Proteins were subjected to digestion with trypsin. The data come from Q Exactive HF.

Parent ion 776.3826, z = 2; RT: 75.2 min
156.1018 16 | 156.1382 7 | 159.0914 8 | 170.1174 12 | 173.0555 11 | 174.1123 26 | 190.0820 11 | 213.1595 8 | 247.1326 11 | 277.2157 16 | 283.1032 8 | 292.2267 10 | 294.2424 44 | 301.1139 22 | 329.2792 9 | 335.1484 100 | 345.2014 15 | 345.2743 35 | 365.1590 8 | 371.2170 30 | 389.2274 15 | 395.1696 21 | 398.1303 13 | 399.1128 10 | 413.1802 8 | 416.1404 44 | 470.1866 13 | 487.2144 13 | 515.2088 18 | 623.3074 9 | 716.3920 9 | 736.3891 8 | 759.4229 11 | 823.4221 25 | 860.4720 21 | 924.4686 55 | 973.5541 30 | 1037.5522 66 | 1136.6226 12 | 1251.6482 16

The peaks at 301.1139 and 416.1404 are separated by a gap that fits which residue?
The residue mass of aspartate (D) is 115.0269, which matches the gap of 115.0265.

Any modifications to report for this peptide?
Yes. To be listed: oxidation on M10.

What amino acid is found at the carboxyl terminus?
K, that is, lysine.

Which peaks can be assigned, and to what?
623.3074 (y_5); 736.3891 (y_6); 823.4221 (y_7); 924.4686 (y_8); 1037.5522 (y_9); 1136.6226 (y_10); 1251.6482 (y_11); 173.0555 (b_2); 301.1139 (b_3); 416.1404 (b_4); 515.2088 (b_5); 759.4229 (y_7-CH4SO); 860.4720 (y_8-CH4SO); 973.5541 (y_9-CH4SO); 283.1032 (b_3-H2O); 398.1303 (b_4-H2O); 399.1128 (b_4-NH3); 487.2144 (a_5)

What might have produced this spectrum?
DGQDVLTSLM(+15.99)ESLK (prob. 99%)

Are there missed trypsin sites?
There are none.

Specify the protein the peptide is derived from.
Opaque-phase-specific protein OP4 (CAALFM_C405580CA, Q5A470), residues 196 to 209.